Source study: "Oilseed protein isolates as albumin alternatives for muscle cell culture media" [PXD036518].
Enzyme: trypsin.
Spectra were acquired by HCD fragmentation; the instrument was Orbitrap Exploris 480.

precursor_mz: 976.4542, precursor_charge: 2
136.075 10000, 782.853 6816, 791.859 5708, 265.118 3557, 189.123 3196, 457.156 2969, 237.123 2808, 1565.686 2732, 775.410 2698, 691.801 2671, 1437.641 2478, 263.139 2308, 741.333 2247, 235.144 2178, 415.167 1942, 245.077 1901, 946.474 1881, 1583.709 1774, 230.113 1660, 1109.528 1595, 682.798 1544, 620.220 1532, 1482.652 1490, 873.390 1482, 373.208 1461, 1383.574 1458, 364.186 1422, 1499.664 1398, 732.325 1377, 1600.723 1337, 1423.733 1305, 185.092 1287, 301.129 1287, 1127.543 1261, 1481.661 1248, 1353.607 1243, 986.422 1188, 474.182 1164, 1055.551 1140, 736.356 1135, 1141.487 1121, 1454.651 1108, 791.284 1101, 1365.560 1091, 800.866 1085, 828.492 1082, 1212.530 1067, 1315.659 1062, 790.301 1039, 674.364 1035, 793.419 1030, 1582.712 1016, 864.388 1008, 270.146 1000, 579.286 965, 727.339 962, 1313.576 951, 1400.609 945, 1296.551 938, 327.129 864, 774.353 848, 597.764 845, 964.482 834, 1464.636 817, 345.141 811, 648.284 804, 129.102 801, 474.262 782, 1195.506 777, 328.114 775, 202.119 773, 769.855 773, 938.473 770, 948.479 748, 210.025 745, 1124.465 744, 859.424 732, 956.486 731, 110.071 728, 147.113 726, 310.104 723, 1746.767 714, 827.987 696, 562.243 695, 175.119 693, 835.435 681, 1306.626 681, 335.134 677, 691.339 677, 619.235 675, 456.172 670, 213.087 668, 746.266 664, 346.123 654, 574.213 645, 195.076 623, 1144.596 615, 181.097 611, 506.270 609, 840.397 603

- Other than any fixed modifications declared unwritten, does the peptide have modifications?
  No, nothing to report.

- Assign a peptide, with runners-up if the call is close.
  QTDEYGNPVHATSVTYVA
Certainty: 0.99
Other contenders: none in contention

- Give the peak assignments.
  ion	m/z
y2	189.12
y9	948.48
y11	1144.60
y13	1315.66
b2	230.11
b3	345.14
b4	474.18
b10	1141.49
b11	1212.53
b12	1313.58
b13	1400.61
b14	1499.66
b15	1600.72
b15²⁺	800.87
b2-NH3	213.09
b3-H2O	327.13
b3-NH3	328.11
b4-H2O	456.17
b4-NH3	457.16
b5-H2O	619.24
b5-NH3	620.22
b7-H2O	790.30
b7-NH3	791.28
b9-H2O	986.42
b10-NH3	1124.47
b10-H2O²⁺	562.24
b11-NH3	1195.51
b11-H2O²⁺	597.76
b12-NH3	1296.55
b12-H2O²⁺	648.28
b13-NH3	1383.57
b13-H2O²⁺	691.80
b14-H2O	1481.66
b14-NH3	1482.65
b14-H2O²⁺	741.33
b15-H2O	1582.71
b15-NH3	1583.71
b15-H2O²⁺	791.86
b16-NH3	1746.77
b16-H2O²⁺	873.39
a2	202.12
int. YV-CO	235.14
int. TY-CO	237.12
int. DE	245.08
int. YV	263.14
int. TY	265.12
int. YGN	335.13
int. TDE	346.12
int. VTY	364.19
int. PVHAT	506.27
imm. H	110.07
imm. Y	136.08